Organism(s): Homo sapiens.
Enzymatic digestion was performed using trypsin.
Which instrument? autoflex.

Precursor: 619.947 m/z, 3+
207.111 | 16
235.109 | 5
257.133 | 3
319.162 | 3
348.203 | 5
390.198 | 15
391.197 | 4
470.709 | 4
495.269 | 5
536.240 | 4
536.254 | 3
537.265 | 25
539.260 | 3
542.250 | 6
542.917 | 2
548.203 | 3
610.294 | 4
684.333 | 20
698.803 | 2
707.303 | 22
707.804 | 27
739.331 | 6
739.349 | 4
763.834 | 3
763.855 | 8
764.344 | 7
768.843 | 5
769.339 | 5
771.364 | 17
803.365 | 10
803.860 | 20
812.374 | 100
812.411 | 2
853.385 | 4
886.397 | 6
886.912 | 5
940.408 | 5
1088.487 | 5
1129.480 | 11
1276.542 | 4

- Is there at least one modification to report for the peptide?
  Modifications to report: none.

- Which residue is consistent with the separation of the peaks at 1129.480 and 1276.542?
  Gap of 147.062 observed, consistent with residue mass 147.068 for phenylalanine (F).

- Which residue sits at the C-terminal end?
  Lysine, K.

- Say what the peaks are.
  207.111 = a2, 235.109 = b2, 319.162 = y3, 348.203 = int PLH, 390.198 = y4, 495.269 = int FPLH, 537.265 = y5, 610.294 = int PLHFD, 684.333 = y6, 698.803 = y12-NH3++, 707.303 = y12++, 707.804 = y12++ isotope, 763.855 = y13++, 771.364 = y7, 803.365 = y14-H2O++, 803.860 = y14-NH3++, 812.374 = y14++, 1129.480 = y10, 1276.542 = y11

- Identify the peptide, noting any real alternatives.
  SFPLHFDENSFFAGDK
ID confidence: near certain, 99%

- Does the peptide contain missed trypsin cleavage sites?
  Missed sites: 0.

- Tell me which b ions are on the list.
  b2.

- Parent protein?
  ERO1-like protein alpha (ERO1A, Q96HE7), residues 353 to 368.

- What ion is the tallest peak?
  The peak at m/z 812.374 is the ion y14++, which here means the last 14 residues (PLHFDENSFFAGDK), charge 2+.